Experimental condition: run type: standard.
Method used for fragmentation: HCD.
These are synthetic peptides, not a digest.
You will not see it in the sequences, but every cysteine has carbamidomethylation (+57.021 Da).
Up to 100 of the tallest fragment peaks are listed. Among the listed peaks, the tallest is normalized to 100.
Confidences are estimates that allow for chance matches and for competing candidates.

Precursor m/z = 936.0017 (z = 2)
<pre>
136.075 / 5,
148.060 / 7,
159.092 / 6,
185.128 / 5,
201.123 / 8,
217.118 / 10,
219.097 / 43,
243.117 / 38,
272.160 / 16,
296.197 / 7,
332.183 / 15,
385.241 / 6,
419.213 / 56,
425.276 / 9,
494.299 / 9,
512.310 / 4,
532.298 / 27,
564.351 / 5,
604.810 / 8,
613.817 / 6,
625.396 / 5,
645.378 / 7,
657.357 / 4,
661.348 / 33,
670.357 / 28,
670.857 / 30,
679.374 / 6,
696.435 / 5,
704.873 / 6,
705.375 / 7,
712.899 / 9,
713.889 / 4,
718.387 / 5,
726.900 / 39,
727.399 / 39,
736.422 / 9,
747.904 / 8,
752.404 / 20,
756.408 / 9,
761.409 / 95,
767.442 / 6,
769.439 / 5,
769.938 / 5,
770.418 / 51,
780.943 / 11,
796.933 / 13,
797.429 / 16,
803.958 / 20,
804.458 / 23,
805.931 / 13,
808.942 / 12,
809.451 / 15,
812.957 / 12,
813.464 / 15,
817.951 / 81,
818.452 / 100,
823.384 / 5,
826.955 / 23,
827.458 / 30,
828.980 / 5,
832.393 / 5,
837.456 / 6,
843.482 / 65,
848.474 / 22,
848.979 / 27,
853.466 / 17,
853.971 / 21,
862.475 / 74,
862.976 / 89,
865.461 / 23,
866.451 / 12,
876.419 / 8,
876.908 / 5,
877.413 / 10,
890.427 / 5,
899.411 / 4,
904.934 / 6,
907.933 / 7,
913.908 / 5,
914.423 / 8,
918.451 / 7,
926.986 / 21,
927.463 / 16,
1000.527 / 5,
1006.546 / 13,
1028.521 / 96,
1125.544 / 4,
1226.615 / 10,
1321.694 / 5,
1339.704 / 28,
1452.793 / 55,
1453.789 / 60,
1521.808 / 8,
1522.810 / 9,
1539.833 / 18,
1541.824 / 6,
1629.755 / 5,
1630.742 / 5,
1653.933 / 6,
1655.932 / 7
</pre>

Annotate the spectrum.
{"immonium Y": 136.075, "y1": 148.060, "immonium W": 159.092, "LA internal": 185.128, "IS internal": 201.123, "y2": 219.097, "SLA internal": 272.160, "y3": 332.183, "y4": 419.213, "PTLI internal": 425.276, "PTLIS internal": 512.310, "y5": 532.298, "b5": 564.351, "b10-H2O++": 604.810, "b10++": 613.817, "PTLISL internal": 625.396, "y6": 645.378, "b11-H2O++": 661.348, "b11++": 670.357, "b11++ M+1": 670.857, "b6": 679.374, "b12++": 726.900, "b12++ M+1": 727.399, "b13-H2O++": 761.409, "b13++": 770.418, "b14-H2O++": 817.951, "b14-H2O++ M+1": 818.452, "b14++": 826.955, "b14++ M+1": 827.458, "y8": 843.482, "b15-H2O++": 853.466, "b15-H2O++ M+1": 853.971, "b15++": 862.475, "b15++ M+1": 862.976, "b7": 865.461, "precursor-H2O++": 926.986, "a8": 1000.527, "y9": 1006.546, "b8": 1028.521, "b10": 1226.615, "b11-H2O": 1321.694, "b11": 1339.704, "b12": 1452.793, "b12 M+1": 1453.789, "b13": 1539.833}

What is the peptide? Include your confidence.
LVHITDWYPTLISLAE (very strong, 99%)

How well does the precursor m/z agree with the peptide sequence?
Theoretical m/z = 936.0011, thus error = +0.6 ppm.

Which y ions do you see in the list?
y1, y2, y3, y4, y5, y6, y8 and y9.

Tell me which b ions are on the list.
b5, b6, b7, b8, b10, b11, b12, b13, b14 and b15.